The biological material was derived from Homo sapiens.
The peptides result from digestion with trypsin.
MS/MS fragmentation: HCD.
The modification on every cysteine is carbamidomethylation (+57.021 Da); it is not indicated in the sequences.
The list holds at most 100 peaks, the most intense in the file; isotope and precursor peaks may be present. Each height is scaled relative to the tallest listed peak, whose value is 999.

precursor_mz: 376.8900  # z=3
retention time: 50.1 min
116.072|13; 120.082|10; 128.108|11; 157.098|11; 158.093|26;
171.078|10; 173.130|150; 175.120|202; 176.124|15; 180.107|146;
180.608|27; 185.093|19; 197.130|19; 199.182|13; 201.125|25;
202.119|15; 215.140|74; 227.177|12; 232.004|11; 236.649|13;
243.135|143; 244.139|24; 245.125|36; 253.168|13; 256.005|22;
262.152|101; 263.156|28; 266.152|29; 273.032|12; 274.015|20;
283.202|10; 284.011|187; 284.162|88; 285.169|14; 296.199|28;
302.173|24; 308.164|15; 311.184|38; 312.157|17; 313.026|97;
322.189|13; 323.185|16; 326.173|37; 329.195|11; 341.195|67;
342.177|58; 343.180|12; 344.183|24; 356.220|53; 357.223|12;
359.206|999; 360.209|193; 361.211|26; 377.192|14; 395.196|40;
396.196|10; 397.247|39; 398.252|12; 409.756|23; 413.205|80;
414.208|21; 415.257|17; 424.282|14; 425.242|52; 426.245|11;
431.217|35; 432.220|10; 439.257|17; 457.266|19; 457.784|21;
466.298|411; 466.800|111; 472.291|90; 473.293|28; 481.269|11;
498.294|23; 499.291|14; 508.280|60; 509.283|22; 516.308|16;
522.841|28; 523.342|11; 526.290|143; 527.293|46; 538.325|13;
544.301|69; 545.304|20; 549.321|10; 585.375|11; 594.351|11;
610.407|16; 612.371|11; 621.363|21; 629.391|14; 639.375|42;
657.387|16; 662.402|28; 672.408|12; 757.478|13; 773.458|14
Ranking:
- IEITSLLPSR [0.90]
Modifications: none
Monoisotopic mass: 1127.6550 Da
Precursor error: -6.1 ppm
Cleavages seen: 8 of 9
From protein: Nucleoporin Nup43 (NUP43, Q8NFH3)
Location: 340-349
Neutral mass: 1127.648 Da
Marked peaks:
y(1): 175.120
y(2): 262.152
y(3): 359.206
y(3)++: 180.107
y(4): 472.291
y(4)++: 236.649
y(5): 585.375
y(6): 672.408
y(7): 773.458
b(2): 243.135
b(3): 356.220
b(4): 457.266
b(5): 544.301
b(6): 657.387
y(1)-NH3: 158.093
y(2)-H2O: 244.139
y(2)-NH3: 245.125
y(3)-H2O: 341.195
y(3)-NH3: 342.177
y(9)-H2O++: 499.291
b(4)-H2O: 439.257
b(5)-H2O: 526.290
b(6)-H2O: 639.375
a(2): 215.140
a(5): 516.308
a(6): 629.391
int. PS-CO: 157.098
int. SL-CO: 173.130
int. PS: 185.093
int. LL-CO: 199.182
int. SL: 201.125
int. LL: 227.177
int. ITS-H2O: 284.162
int. ITS: 302.173
int. EIT-H2O: 326.173
int. EIT: 344.183
int. ITSL: 415.257
int. EITS: 431.217
y(1) 13C: 176.124
y(3)++ 13C: 180.608
y(2) 13C: 263.156
y(3)-NH3 13C: 343.180
b(3) 13C: 357.223
y(3) 13C: 360.209
y(3) 13C2: 361.211
int. EITS 13C: 432.220
y(4) 13C: 473.293
b(5)-H2O 13C: 527.293
b(5) 13C: 545.304